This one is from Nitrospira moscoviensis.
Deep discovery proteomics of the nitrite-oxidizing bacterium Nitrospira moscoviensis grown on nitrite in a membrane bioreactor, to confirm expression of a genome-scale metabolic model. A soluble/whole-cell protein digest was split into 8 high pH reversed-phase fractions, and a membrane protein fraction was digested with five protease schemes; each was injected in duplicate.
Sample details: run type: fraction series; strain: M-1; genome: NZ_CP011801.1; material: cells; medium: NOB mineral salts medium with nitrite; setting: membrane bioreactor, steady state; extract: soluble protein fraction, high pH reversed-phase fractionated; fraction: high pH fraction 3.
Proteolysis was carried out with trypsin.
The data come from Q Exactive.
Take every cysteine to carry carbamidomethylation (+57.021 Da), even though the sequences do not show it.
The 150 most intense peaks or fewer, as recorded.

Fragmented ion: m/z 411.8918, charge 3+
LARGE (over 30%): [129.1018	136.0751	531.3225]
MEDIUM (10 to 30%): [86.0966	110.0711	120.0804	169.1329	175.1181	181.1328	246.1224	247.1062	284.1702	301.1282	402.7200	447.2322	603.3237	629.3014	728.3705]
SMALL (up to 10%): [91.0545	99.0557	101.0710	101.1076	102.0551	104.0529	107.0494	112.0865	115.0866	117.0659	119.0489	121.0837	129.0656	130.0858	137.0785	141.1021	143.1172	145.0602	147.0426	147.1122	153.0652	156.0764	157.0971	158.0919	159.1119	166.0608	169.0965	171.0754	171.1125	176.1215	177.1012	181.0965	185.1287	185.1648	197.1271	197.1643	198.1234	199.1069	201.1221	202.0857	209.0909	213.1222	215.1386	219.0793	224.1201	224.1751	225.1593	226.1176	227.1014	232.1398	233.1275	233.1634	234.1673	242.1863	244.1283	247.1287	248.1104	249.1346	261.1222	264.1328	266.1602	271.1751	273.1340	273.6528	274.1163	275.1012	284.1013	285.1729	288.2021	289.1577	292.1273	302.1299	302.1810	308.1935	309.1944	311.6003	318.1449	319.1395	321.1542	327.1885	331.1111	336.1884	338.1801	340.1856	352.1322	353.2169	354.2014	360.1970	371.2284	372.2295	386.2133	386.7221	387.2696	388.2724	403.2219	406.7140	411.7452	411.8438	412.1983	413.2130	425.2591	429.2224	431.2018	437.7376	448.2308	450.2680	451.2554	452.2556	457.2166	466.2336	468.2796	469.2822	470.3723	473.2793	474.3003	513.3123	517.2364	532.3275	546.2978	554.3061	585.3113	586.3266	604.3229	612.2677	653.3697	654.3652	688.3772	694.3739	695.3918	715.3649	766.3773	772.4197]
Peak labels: 147.1122 is y1+ +K; 284.1702 is y2+ +H; 447.2322 is y3+ +Y; 224.1201 is y3++; 546.2978 is y4+ +V; 273.6528 is y4++; 603.3237 is y5+ +G; 766.3773 is y6+ +Y; 242.1863 is b2+ +KL; 371.2284 is b3+ +E; 468.2796 is b4+ +P; 129.1018 is y1-H2O+; 130.0858 is y1-NH3+; 266.1602 is y2-H2O+; 429.2224 is y3-H2O+; 224.1751 is b2-H2O+; 225.1593 is b2-NH3+; 353.2169 is b3-H2O+; 354.2014 is b3-NH3+; 450.2680 is b4-H2O+; 451.2554 is b4-NH3+; 101.1076 is a1+; 318.1449 is internal PYG; 340.1856 is internal LEP; 457.2166 is internal GVYH; 86.0966 is L/I immonium; 102.0551 is E immonium; 110.0711 is H immonium; 136.0751 is Y immonium; 137.0785 is Y immonium isotope; 285.1729 is y2+ isotope; 372.2295 is b3+ isotope; 452.2556 is b4-NH3+ isotope; 469.2822 is b4+ isotope; 604.3229 is y5+ isotope
Matches:
* KLEPYGVYHK - 0.99
Mods: none; Calculated monoisotopic mass: 1232.6554 Da; Share of listed intensity explained: 39%; Cleavages seen: 8 of 9; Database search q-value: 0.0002; Protein's organism: Nitrospira moscoviensis